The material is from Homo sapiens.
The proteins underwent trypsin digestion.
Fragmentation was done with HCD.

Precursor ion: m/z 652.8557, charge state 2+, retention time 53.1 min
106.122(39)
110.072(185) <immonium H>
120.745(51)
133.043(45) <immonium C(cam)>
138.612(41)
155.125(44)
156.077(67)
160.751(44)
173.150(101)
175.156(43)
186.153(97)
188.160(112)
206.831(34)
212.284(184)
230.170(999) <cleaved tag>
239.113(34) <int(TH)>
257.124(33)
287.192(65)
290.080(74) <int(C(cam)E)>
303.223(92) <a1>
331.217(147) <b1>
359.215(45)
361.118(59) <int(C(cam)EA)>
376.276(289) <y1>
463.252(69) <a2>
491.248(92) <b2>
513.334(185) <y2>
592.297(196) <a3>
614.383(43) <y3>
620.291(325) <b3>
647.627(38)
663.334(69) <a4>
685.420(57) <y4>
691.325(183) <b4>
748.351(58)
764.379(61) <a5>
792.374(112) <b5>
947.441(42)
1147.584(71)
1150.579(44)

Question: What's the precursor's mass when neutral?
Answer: 1303.697 Da, the result of (m/z minus 1.00728) times 2.

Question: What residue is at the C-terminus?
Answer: Lysine (K).

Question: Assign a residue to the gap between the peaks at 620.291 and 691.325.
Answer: Observed difference: 71.034. Matching residue: alanine (A). Residue mass: 71.037.

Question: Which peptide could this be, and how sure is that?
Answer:
* (tmt)-TC(cam)EATHK(tmt), probability 99%

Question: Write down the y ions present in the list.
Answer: y1, y2, y3 and y4.

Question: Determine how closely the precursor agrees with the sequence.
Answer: The theoretical m/z is 652.8553, which gives an error of +0.6 ppm.